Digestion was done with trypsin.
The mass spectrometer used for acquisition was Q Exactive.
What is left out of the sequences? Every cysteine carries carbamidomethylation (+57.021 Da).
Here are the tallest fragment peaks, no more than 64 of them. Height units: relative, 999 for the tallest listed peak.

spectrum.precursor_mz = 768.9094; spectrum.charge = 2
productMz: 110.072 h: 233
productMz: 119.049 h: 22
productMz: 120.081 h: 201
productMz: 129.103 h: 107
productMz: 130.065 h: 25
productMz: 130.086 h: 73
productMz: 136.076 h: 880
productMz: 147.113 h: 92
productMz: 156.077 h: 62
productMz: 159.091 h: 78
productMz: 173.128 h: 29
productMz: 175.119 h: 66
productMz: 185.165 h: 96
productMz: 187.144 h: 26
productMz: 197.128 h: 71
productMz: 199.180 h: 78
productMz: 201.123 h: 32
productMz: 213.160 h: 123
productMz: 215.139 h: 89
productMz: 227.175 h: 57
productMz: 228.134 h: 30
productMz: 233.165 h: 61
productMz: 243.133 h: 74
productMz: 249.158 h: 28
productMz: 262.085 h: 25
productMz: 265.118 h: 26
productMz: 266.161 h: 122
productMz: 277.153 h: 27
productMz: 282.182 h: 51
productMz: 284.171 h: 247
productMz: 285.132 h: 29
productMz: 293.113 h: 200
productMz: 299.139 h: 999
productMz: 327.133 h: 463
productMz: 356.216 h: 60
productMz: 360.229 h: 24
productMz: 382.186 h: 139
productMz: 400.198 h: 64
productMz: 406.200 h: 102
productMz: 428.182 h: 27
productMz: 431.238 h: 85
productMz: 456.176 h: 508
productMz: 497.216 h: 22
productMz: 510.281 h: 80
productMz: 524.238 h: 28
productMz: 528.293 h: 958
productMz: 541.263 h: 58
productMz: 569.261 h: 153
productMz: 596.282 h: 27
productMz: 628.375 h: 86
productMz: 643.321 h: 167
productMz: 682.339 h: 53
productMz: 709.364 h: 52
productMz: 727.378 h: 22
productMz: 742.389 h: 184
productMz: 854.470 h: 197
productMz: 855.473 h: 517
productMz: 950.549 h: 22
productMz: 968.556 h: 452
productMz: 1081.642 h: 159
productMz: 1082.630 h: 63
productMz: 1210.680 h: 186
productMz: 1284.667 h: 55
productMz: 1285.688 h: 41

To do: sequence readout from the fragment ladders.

The precursor m/z of 768.9094 at charge 2+ translates to a neutral mass of 1535.804 Da.

We read the y series from the C-terminus, starting from water plus a proton (19.018):
y1 147.113: +128.095 = K
y2 284.171: +137.058 = H
y3 431.238: +147.067 = F
y4 528.293: +97.055 = P
y5 643.321: +115.028 = D
y6 742.389: +99.068 = V
y7 855.473: +113.084 = L/I
y8 968.556: +113.083 = L/I
y9 1081.642: +113.086 = L/I
y10 1210.680: +129.038 = E
What is left from the last y ion to MH+: 326.13 = maybe Y + Y

b-ion series, N-terminus onward, starting at 1.007 (a proton):
b2 327.133: +326.126 = maybe Y + Y
b3 456.176: +129.043 = E
b4 569.261: +113.085 = L/I
b5 682.339: +113.078 = L/I

Putting the steps together: <gap 326.126>ELLLVDPFHK. This is not a full sequence. L = Leu or Ile.

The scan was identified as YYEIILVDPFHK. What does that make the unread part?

326.126 = YY (calculated 326.127)
The peptide's calculated mass is 1535.802 Da.

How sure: 0.99
Annotated peaks: immonium H at 110.072, immonium F at 120.081, y1-H2O at 129.103, y1-NH3 at 130.086, immonium Y at 136.076, y1 at 147.113, int(LV-CO) at 185.165, int(II-CO) at 199.180, int(LV) at 213.160, int(EI-CO) at 215.139, int(II) at 227.175, int(EI) at 243.133, int(YE-CO) at 265.118, y2-H2O at 266.161, y2 at 284.171, int(FH) at 285.132, int(YE) at 293.113, a2 at 299.139, b2 at 327.133, int(EII) at 356.216, int(PFH) at 382.186, int(YEI) at 406.200, a3 at 428.182, y3 at 431.238, b3 at 456.176, int(DPFH) at 497.216, y4-H2O at 510.281, y4 at 528.293, a4 at 541.263, b4 at 569.261, y5 at 643.321, b5 at 682.339, y6 at 742.389, y7 at 855.473, y8-H2O at 950.549, y8 at 968.556, y9 at 1081.642, y10 at 1210.680